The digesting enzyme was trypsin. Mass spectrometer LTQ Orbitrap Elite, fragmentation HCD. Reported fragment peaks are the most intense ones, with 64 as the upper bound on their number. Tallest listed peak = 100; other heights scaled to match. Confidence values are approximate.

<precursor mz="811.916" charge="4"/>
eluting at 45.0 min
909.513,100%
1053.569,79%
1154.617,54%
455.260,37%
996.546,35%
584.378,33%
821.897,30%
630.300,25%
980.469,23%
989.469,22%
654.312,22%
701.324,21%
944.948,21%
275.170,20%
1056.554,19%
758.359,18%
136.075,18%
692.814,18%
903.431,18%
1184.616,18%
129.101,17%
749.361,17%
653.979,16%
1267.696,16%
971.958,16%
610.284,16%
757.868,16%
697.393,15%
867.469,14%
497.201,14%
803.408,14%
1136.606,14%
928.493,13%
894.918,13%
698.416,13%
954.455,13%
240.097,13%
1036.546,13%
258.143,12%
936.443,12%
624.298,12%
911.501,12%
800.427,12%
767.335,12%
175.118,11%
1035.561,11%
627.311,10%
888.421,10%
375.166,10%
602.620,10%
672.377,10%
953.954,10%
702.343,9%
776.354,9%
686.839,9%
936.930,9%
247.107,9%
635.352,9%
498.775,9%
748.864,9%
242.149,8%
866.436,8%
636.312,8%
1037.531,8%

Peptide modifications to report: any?
Yes - oxidation on M8.

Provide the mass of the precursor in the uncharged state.
With 1.00728 as the proton mass, (m/z − 1.00728) × 4 = 3243.635 Da.

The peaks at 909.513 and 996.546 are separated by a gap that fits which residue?
Subtraction gives 87.033, which matches the residue mass of serine (S) (87.032).

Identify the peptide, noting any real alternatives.
QQEQLKQM(ox)DQQLQYTALTGSPNNPLVQK (confidence 0.99)

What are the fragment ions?
909.51 [y8]; 1053.57 [y10]; 1154.62 [y11]; 455.26 [y8^2]; 996.55 [y9]; 584.38 [y5]; 821.90 [b13^2]; 980.47 [b16-H2O^2]; 989.47 [b16^2]; 701.32 [b11^2]; 944.95 [b15-H2O^2]; 275.17 [y2]; 136.08 [Y immonium]; 692.81 [b11-NH3^2]; 903.43 [b14^2]; 129.10 [y1-H2O]; 749.36 [b12-NH3^2]; 1267.70 [y12]; 610.28 [b5-NH3]; 757.87 [b12^2]; 497.20 [b4-NH3]; 1136.61 [y11-H2O]; 894.92 [b14-NH3^2]; 698.42 [y6]; 954.46 [b15^2 M+1]; 240.10 [b2-NH3]; 1036.55 [y10-NH3]; 258.14 [y2-NH3]; 1035.56 [y10-H2O]; 627.31 [b5]; 953.95 [b15^2]; 635.35 [internal PNNPLV]; 498.78 [y9^2]; 748.86 [b12-H2O^2]; 242.15 [internal QL]; 866.44 [b7-NH3]

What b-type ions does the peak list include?
b5, b11, b12, b13, b14, b15 and b16.

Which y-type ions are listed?
y2, y5, y6, y8, y9, y10, y11 and y12.

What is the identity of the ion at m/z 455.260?
Ion: y8^2. m/z: 455.260. Corresponds to the last 8 residues (PNNPLVQK), charge 2+.

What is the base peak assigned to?
Assignment for m/z 909.513: y8, i.e. the last 8 residues (PNNPLVQK), charge 1+.